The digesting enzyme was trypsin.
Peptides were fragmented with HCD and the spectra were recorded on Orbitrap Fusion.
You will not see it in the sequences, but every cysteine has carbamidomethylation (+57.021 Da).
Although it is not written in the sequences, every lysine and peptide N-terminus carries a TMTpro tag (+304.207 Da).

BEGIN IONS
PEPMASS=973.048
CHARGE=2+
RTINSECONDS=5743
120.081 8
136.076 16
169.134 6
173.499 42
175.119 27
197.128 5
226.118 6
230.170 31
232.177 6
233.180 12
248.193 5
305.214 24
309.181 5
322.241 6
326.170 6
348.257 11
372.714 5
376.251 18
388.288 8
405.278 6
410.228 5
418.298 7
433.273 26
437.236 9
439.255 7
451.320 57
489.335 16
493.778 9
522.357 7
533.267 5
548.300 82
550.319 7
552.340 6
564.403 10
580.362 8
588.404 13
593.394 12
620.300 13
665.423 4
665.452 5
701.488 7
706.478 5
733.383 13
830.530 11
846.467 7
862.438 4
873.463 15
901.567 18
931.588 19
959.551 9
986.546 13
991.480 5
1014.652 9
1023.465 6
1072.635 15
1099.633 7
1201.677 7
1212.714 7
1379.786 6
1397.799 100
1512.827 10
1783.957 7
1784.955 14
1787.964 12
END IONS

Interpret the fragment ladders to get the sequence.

Precursor m/z 973.048, charge 2+, neutral mass 1944.081 Da.

y ions read from the C-terminal end; the starting point is water plus a proton (19.018):
y1 175.119: +156.101 = R
y? 533.267: +358.148 = a stretch of undetermined residues
y? 620.300: +87.033 = S
y? 733.383: +113.083 = L/I
y? 846.467: +113.084 = L/I
y? 959.551: +113.084 = L/I
y? 1072.635: +113.084 = L/I
y? 1201.677: +129.042 = E
y? 1397.799: +196.122 = possibly P + V (order not shown)
y? 1512.827: +115.028 = D
Interval from the last y ion to the full peptide (MH+): 432.26 = Q with the terminal +304.21

Reading from the N-terminal end, the b series starts at a proton (1.007):
b1 433.273: +432.266 = Q with the terminal +304.21
b2 548.300: +115.027 = D
b? 873.463: +325.163 = a stretch of undetermined residues
b? 986.546: +113.083 = L/I
b? 1099.633: +113.087 = L/I
b? 1212.714: +113.081 = L/I

Result: QD(196.122 Da)ELLLLS(358.148 Da)R, incomplete where a mass is shown. Leu and Ile weigh the same, so both are written L.

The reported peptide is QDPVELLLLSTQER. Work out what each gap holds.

- PV: calculated 196.121, observed 196.122
- TQE: calculated 358.149, observed 358.148
The whole peptide comes to 1944.085 Da, against 1944.081 measured.

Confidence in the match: 0.99
What each peak is:
- int PV-CO, 169.134
- y1, 175.119
- int PV, 197.128
- cleaved tag, 305.214
- int PVE, 326.170
- a1, 405.278
- b1, 433.273
- int PVEL, 439.255
- y4, 533.267
- b2, 548.300
- int PVELL, 552.340
- y5, 620.300
- int PVELLL, 665.423
- y6, 733.383
- y7, 846.467
- b5, 873.463
- y8, 959.551
- b6, 986.546
- y9, 1072.635
- b7, 1099.633
- y10, 1201.677
- b8, 1212.714
- y12-H2O, 1379.786
- y12, 1397.799
- y13, 1512.827